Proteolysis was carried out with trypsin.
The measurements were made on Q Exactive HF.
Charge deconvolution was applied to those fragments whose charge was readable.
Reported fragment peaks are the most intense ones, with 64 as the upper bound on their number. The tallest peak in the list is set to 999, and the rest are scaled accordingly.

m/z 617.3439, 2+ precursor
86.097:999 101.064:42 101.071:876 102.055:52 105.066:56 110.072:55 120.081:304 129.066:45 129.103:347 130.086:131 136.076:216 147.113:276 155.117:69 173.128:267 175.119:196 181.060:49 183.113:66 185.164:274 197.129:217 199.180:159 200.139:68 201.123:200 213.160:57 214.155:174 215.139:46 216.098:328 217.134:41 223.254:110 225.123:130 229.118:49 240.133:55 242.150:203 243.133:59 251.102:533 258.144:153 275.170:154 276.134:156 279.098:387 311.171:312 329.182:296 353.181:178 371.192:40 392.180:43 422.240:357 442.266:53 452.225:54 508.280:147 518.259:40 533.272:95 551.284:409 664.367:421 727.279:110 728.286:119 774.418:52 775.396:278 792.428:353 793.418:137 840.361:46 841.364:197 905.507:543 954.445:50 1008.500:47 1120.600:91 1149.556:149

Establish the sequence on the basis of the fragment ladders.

Precursor m/z 617.3439 at 2+ works out to 1232.673 Da neutral mass.

y-ion series, C-terminus onward, starting at 19.018 (water plus a proton):
y1 147.113: +128.095 = K
y2 275.170: +128.057 = Q
y3 422.240: +147.070 = F
y4 551.284: +129.044 = E
y5 664.367: +113.083 = L/I
y6 792.428: +128.061 = Q
y7 905.507: +113.079 = L/I
y9 1120.600: +215.093 = a gap consistent with N + T, or Q + S
How far from the last y ion to MH+? 113.08 = L/I

Take a proton (1.007) as the start and read the b series from the N-terminus:
b2 201.123: +200.116 = a gap consistent with L/I + S, or T + V
b3 329.182: +128.059 = Q
b4 442.266: +113.084 = L/I

Joining the ladders at b 201.123 and y 1120.600: 87.04 = S

Match: LSQIQIEFQK, calculated mass 1232.676 Da. These steps cannot tell L from I.

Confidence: almost certain, 99%
Annotated peaks: 86.10 (imm. L/I) | 101.07 (imm. Q) | 102.06 (imm. E) | 120.08 (imm. F) | 129.10 (y1-H2O) | 130.09 (y1-NH3) | 147.11 (y1) | 173.13 (a2) | 183.11 (b2-H2O) | 201.12 (b2) | 214.16 (internal-QI-CO) | 215.14 (internal-IE-CO) | 216.10 (internal-SQ) | 225.12 (internal-IE-H2O) | 242.15 (internal-QI) | 243.13 (internal-IE) | 258.14 (y2-NH3) | 275.17 (y2) | 276.13 (internal-FQ) | 311.17 (b3-H2O) | 329.18 (b3) | 353.18 (internal-QIE-H2O) | 371.19 (internal-QIE) | 422.24 (y3) | 442.27 (b4) | 508.28 (y8-H2O^2+) | 518.26 (internal-QIEF) | 533.27 (y4-H2O) | 551.28 (y4) | 664.37 (y5) | 774.42 (y6-H2O) | 775.40 (y6-NH3) | 792.43 (y6) | 905.51 (y7) | 1120.60 (y9)